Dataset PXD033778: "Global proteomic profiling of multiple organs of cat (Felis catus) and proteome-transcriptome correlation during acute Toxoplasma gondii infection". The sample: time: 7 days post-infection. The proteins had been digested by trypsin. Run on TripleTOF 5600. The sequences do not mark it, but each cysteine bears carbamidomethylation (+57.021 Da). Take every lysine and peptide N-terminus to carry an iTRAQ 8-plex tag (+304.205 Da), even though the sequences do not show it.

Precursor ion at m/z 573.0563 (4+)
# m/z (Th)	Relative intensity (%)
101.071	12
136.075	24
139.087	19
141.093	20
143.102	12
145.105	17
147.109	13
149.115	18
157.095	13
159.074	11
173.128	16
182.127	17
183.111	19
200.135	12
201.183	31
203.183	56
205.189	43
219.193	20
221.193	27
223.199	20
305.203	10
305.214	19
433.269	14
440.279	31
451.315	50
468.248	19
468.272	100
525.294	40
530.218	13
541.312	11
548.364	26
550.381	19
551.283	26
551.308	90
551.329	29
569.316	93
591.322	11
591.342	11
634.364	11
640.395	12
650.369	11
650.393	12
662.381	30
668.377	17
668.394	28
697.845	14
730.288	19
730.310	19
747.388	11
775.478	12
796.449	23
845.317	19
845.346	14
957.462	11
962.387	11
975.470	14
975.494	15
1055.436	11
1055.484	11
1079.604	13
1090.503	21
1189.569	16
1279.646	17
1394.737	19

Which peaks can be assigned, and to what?
b(1) at 468.272 | b(2) at 569.316 | b(2)-H2O at 551.308 | y(1) at 451.315 | a(1) at 440.279 | b(3) at 668.394 | imm Y at 136.075 | b(4) at 796.449 | y(2) at 550.381 | y(8) at 1279.646 | y(9)++ at 697.845 | internal ERED at 530.218 | y(6) at 1079.604 | imm Q at 101.071 | a(3) at 640.395 | b(3)-H2O at 650.393 | y(10)++ at 747.388

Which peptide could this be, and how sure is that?
YTVQVDAEEREDVK [99%]

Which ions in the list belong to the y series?
y1, y2, y6, y8, y9 and y10.

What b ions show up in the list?
b1, b2, b3 and b4.

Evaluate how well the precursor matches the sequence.
Computed m/z 573.0600, giving -6.5 ppm error.

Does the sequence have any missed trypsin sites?
It contains 1, located after R10.